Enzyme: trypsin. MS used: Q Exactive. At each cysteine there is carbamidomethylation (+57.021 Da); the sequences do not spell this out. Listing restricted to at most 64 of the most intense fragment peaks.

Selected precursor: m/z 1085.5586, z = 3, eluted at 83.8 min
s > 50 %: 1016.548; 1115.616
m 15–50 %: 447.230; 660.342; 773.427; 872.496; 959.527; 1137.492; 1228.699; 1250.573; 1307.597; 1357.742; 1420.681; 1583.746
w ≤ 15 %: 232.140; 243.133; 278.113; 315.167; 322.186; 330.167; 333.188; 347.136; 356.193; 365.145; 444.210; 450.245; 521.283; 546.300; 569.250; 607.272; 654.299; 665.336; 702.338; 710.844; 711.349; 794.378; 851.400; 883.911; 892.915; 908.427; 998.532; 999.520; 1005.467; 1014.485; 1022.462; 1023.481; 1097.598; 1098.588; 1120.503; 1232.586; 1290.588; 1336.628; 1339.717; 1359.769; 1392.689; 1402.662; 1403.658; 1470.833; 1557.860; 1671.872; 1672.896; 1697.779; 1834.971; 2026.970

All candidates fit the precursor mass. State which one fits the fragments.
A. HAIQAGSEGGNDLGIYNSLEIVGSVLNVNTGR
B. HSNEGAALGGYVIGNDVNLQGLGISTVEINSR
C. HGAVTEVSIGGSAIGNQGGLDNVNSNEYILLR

It's A: HAIQAGSEGGNDLGIYNSLEIVGSVLNVNTGR. Count the b and y ions that match: 33 for A, 0 for B and 0 for C.

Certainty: 90%
Peak annotations: 232.140 = y2; 243.133 = internal-LE; 278.113 = internal-YN; 315.167 = internal-NSL; 322.186 = b3; 330.167 = internal-SLE; 333.188 = y3; 347.136 = internal-YNS-H2O; 365.145 = internal-YNS; 444.210 = internal-NSLE; 447.230 = y4; 450.245 = b4; 521.283 = b5; 546.300 = y5; 569.250 = b12^2+; 654.299 = b14^2+; 660.342 = y6; 665.336 = b7; 702.338 = b15-NH3^2+; 710.844 = b15^2+; 711.349 = b15^2+ isotope; 773.427 = y7; 794.378 = b8; 851.400 = b9; 872.496 = y8; 883.911 = b18-H2O^2+; 892.915 = b18^2+; 908.427 = b10; 959.527 = y9; 998.532 = y10-H2O; 999.520 = y10-NH3; 1005.467 = b20-NH3^2+; 1016.548 = y10; 1022.462 = b11; 1097.598 = y11-H2O; 1098.588 = y11-NH3; 1115.616 = y11; 1137.492 = b12; 1228.699 = y12; 1250.573 = b13; 1307.597 = b14; 1357.742 = y13; 1392.689 = a15; 1402.662 = b15-H2O; 1403.658 = b15-NH3; 1420.681 = b15; 1470.833 = y14; 1557.860 = y15; 1583.746 = b16; 1697.779 = b17; 1834.971 = y17